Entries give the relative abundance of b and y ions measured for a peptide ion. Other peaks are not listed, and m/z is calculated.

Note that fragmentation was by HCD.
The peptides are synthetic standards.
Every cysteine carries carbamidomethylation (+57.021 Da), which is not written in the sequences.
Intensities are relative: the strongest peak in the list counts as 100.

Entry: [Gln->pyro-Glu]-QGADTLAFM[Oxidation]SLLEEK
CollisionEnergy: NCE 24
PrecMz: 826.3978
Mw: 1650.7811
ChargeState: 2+
M/Z | RelativeIntensity | assignment
147.113 | 11.0 | y1
240.098 | 1.0 | b3
276.155 | 19.0 | y2
355.125 | 5.0 | b4
405.198 | 28.0 | y3
456.173 | 70.0 | b5
518.282 | 19.0 | y4
542.273 | 2.0 | y9^2
569.257 | 38.0 | b6
598.815 | 7.0 | y10^2
631.366 | 4.0 | y5
640.294 | 53.0 | b7
649.339 | 5.0 | y11^2
718.398 | 21.0 | y6
787.362 | 18.0 | b8
865.434 | 29.0 | y7
934.398 | 12.0 | b9
1012.502 | 77.0 | y8
1021.430 | 4.0 | b10
1083.539 | 100.0 | y9
1134.514 | 2.0 | b11
1196.623 | 22.0 | y10
1247.598 | 4.0 | b12
1297.671 | 2.0 | y11

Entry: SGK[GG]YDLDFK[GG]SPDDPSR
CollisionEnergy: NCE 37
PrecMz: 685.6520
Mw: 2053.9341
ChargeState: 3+
M/Z | RelativeIntensity | assignment
145.061 | 2.0 | b2
175.119 | 10.0 | y1
343.659 | 11.0 | y6^2
359.204 | 100.0 | y3
387.199 | 21.0 | b3
474.231 | 17.0 | y4
550.262 | 5.0 | b4
581.778 | 1.0 | y9^2
589.258 | 11.0 | y5
665.289 | 3.0 | b5
686.310 | 49.0 | y6
773.342 | 48.0 | y7
778.373 | 6.0 | b6
893.400 | 4.0 | b7
1015.480 | 7.0 | y8
1040.468 | 3.0 | b8
1162.549 | 2.0 | y9
1277.576 | 1.0 | y10

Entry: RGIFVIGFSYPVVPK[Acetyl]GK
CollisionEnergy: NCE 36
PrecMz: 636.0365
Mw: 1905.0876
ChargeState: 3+
M/Z | RelativeIntensity | assignment
147.113 | 1.0 | y1
204.134 | 2.0 | y2
343.721 | 2.0 | b6^2
372.232 | 2.0 | b7^2
374.240 | 9.0 | y3
383.745 | 14.0 | y7^2
471.293 | 100.0 | y4
474.282 | 6.0 | b4
570.361 | 23.0 | y5
573.351 | 28.0 | b5
669.429 | 6.0 | y6
686.435 | 19.0 | b6
743.456 | 30.0 | b7
766.482 | 37.0 | y7
890.525 | 8.0 | b8
977.557 | 17.0 | b9
1140.620 | 10.0 | b10

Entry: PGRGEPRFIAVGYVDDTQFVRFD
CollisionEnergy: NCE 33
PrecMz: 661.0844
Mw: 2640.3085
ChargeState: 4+
M/Z | RelativeIntensity | assignment
134.045 | 10.0 | y1
155.081 | 5.0 | b2
281.113 | 5.0 | y2
311.183 | 2.0 | b3
437.214 | 28.0 | y3
449.238 | 2.0 | b8^2
497.247 | 12.0 | b5
536.283 | 35.0 | y4
541.299 | 12.0 | b10^2
590.833 | 16.0 | b11^2
610.976 | 6.0 | b17^3
619.344 | 74.0 | b12^2
683.351 | 66.0 | y5
700.875 | 100.0 | b13^2
750.401 | 27.0 | b7
787.741 | 6.0 | b21^3
807.923 | 41.0 | b15^2
811.410 | 28.0 | y6
865.436 | 48.0 | b16^2
912.457 | 8.0 | y7
915.960 | 5.0 | b17^2
979.990 | 9.0 | b18^2
1027.484 | 5.0 | y8
1053.524 | 3.0 | b19^2
1142.511 | 10.0 | y9

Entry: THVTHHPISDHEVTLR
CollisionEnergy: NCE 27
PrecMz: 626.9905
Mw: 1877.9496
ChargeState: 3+
M/Z | RelativeIntensity | assignment
239.114 | 81.8 | b2
338.182 | 36.4 | b3
377.714 | 18.2 | y6^2
488.319 | 9.1 | y4
563.275 | 18.2 | b10^2
576.289 | 9.1 | b5
583.812 | 72.7 | y10^2
652.341 | 36.4 | y11^2
696.326 | 9.1 | b12^2
713.348 | 18.2 | b6
720.871 | 18.2 | y12^2
754.421 | 9.1 | y6
771.395 | 54.5 | y13^2
820.929 | 100.0 | y14^2
956.480 | 18.2 | y8
1166.616 | 36.4 | y10

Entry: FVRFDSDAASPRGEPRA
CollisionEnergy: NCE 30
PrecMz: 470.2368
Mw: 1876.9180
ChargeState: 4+
M/Z | RelativeIntensity | assignment
202.126 | 1.0 | b3^2
247.144 | 5.0 | b2
333.174 | 6.0 | b5^2
343.209 | 43.0 | y3
376.690 | 3.0 | b6^2
391.717 | 12.0 | y7^2
403.245 | 6.0 | b3
434.203 | 8.0 | b7^2
435.233 | 40.0 | y8^2
469.722 | 2.0 | b8^2
470.752 | 100.0 | y9^2
472.251 | 2.0 | y4
506.270 | 80.0 | y10^2
529.273 | 4.0 | y5
544.601 | 58.0 | y15^3
544.930 | 53.0 | b15^3
550.314 | 2.0 | b4
563.784 | 38.0 | y11^2
577.624 | 67.0 | y16^3
607.300 | 17.0 | y12^2
664.813 | 4.0 | y13^2
665.341 | 19.0 | b5
752.373 | 8.0 | b6
867.400 | 22.0 | b7
938.437 | 4.0 | b8

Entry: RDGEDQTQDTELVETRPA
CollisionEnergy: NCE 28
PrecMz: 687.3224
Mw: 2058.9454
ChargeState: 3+
M/Z | RelativeIntensity | assignment
187.108 | 41.0 | y2
272.135 | 3.0 | b2
287.117 | 1.0 | b5^2
336.687 | 5.0 | y6^2
343.209 | 16.0 | y3
351.146 | 3.0 | b6^2
393.229 | 3.0 | y7^2
401.670 | 9.0 | b7^2
444.257 | 48.0 | y4
458.199 | 9.0 | b4
465.699 | 4.0 | b8^2
508.275 | 2.0 | y9^2
523.213 | 11.0 | b9^2
573.226 | 10.0 | b5
573.299 | 97.0 | y5
573.737 | 32.0 | b10^2
638.258 | 22.0 | b11^2
672.367 | 100.0 | y6
694.800 | 13.0 | b12^2
701.285 | 37.0 | b6
744.334 | 3.0 | b13^2
785.452 | 55.0 | y7
802.333 | 23.0 | b7
914.494 | 19.0 | y8
930.391 | 18.0 | b8
937.430 | 43.0 | b16^2
1015.542 | 11.0 | y9
1045.418 | 19.0 | b9
1130.569 | 16.0 | y10
1146.466 | 6.0 | b10
1275.508 | 26.0 | b11
1359.675 | 2.0 | y12
1388.592 | 7.0 | b12

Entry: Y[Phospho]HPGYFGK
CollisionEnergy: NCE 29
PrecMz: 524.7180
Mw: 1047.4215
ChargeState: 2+
M/Z | RelativeIntensity | assignment
147.113 | 7.0 | y1
204.134 | 12.0 | y2
351.203 | 10.0 | y3
381.096 | 100.0 | b2
403.203 | 9.0 | y7^2
514.266 | 3.0 | y4
535.170 | 3.0 | b4
571.287 | 5.0 | y5
668.340 | 96.0 | y6
698.233 | 11.0 | b5
845.302 | 10.0 | b6
902.323 | 13.0 | b7